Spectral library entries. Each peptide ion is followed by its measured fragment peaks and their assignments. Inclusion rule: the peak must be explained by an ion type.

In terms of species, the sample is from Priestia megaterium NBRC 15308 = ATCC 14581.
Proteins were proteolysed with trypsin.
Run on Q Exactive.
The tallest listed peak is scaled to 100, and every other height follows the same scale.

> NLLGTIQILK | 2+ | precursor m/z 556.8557
84.0451:5%[imm Q-NH3] 84.0813:9%[imm K-NH3] 86.0969:100%[imm L/I] 87.0557:2%[a1] 101.0710:3%[imm Q]
129.1022:9%[y1-H2O] 130.0863:11%[y1-NH3] 141.0658:2%[int. GT-H2O] 143.1180:1%[int. LG-CO] 147.1126:7%[y1]
159.0777:1%[int. GT] 171.1119:3%[int. LG] 199.1801:5%[int. LL-CO] 200.1392:74%[a2] 211.1076:4%[b2-NH3]
227.1750:2%[int. LL] 228.1339:15%[b2] 242.1495:3%[int. IQ] 254.1502:2%[int. LGT-H2O] 260.1966:2%[y2]
272.1605:2%[int. LGT] 323.2078:4%[b3-H2O] 324.1902:4%[b3-NH3] 341.2177:9%[b3] 355.2338:1%[int. IQI]
373.2816:1%[y3] 772.4902:3%[y7]
Confidence: 0.99

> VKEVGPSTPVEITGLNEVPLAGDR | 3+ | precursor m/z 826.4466
175.1189:21%[y1] 197.1284:10%[int. PV] 211.1440:5%[b2-NH3] 215.1386:2%[int. IT] 226.0819:3%[int. NE-H2O]
228.1348:2%[int. LN] 228.1700:3%[b2] 244.0925:6%[int. NE] 254.1487:3%[int. VGP] 268.1288:4%[int. EVG-H2O]
282.1805:4%[int. PLA] 286.1389:2%[int. EVG] 308.1604:2%[int. PVE-H2O] 325.1508:4%[int. NEV-H2O] 326.1707:15%[int. PVE]
339.2018:3%[b3-H2O] 343.1610:4%[int. NEV] 347.1674:5%[y3] 357.2129:5%[b3] 385.2055:4%[int. STPV]
401.1748:2%[y4-NH3] 418.2042:9%[y4] 439.2560:6%[b4-NH3] 454.2274:4%[int. PLAGD] 482.2612:2%[int. PSTPV]
513.3073:2%[b5] 540.3017:3%[int. PVEIT] 597.3254:3%[int. PVEITG] 610.3325:3%[y6-H2O] 611.3133:8%[y6-NH3]
628.3405:100%[y6] 709.4038:2%[y7-H2O] 727.4095:33%[y7] 780.4208:4%[b8-H2O] 798.4349:4%[b8]
838.4396:7%[y8-H2O] 856.4523:14%[y8] 953.4730:7%[y9-NH3] 970.4947:28%[y9] 994.5578:2%[b10]
1083.5795:5%[y10] 1123.5889:8%[b11] 1140.5994:17%[y11] 1224.6204:2%[y12-NH3] 1241.6465:9%[y12]
Confidence: 0.99

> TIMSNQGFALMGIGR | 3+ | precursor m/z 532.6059
112.0865:5%[imm R-NH3] 120.0809:100%[imm F] 143.1170:9%[int. GI-CO] 157.1070:5%[y1-H2O] 157.1331:7%[int. AL-CO]
158.0924:19%[y1-NH3] 171.1121:6%[int. GI] 175.1188:64%[y1] 185.1280:4%[int. AL] 187.1440:50%[a2]
197.1283:22%[b2-H2O] 215.1131:9%[y2-NH3] 215.1378:27%[b2] 232.1396:5%[y2] 385.2172:4%[y4-NH3]
402.2455:54%[y4] 646.3759:13%[y6] 717.4043:17%[y7] 921.4928:5%[y9]
Confidence: 0.99

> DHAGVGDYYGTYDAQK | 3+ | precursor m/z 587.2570
129.1022:20%[y1-H2O] 130.0858:7%[y1-NH3] 136.0756:100%[imm Y] 147.1127:10%[y1] 200.1024:3%[int. AQ]
209.1030:3%[int. HA] 235.0809:2%[b2-H2O] 253.0926:19%[b2] 257.1605:4%[y2-H2O] 258.1446:6%[y2-NH3]
279.0971:4%[int. DY] 306.1191:4%[b3-H2O] 324.1296:8%[b3] 346.2082:7%[y3] 381.1518:7%[b4]
452.2227:4%[a5] 461.2351:3%[y4] 480.2186:5%[b5] 499.1830:1%[int. GDYY] 624.2927:6%[y5]
634.2599:2%[b7-H2O] 652.2663:13%[b7] 764.3548:7%[y7-H2O] 782.3682:4%[y7] 815.3295:7%[b8]
Confidence: 0.99

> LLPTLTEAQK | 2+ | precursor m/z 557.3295
84.0448:4%[imm E-H2O] 84.0813:12%[imm K-NH3] 86.0969:100%[imm L/I] 101.0713:3%[imm Q] 129.1022:14%[y1-H2O]
130.0862:8%[y1-NH3] 147.1127:11%[y1] 171.1126:28%[int. PT-CO] 181.0970:17%[int. PT-H2O] 187.1440:3%[int. TL-CO]
197.1291:2%[int. TL-H2O] 199.1076:18%[int. PT] 199.1803:64%[a2] 200.1017:3%[int. AQ] 215.1386:3%[int. TL]
227.1752:9%[b2] 231.0969:4%[int. TE] 257.1595:4%[y2-H2O] 258.1415:4%[y2-NH3] 275.1711:4%[y2]
294.1807:5%[int. LPT-H2O] 302.1331:2%[int. TEA] 312.1905:1%[int. LPT] 346.2085:12%[y3] 415.2198:1%[int. LTEA]
457.2397:2%[y4-H2O] 475.2514:5%[y4] 542.2809:3%[int. PTLTE] 576.2979:16%[y5] 671.3732:2%[y6-H2O]
689.3821:25%[y6] 772.4147:2%[y7-H2O] 790.4291:20%[y7] 887.4808:13%[y8]
Confidence: 0.99

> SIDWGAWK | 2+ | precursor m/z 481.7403
84.0813:3%[imm K-NH3] 86.0969:19%[imm L/I] 129.1021:1%[y1-H2O] 130.0862:2%[y1-NH3] 147.1128:2%[y1]
159.0914:6%[imm W] 173.1283:100%[a2] 201.1230:7%[b2] 333.1909:2%[y2] 359.1338:1%[int. DWG]
461.2504:2%[y4]
Confidence: 0.99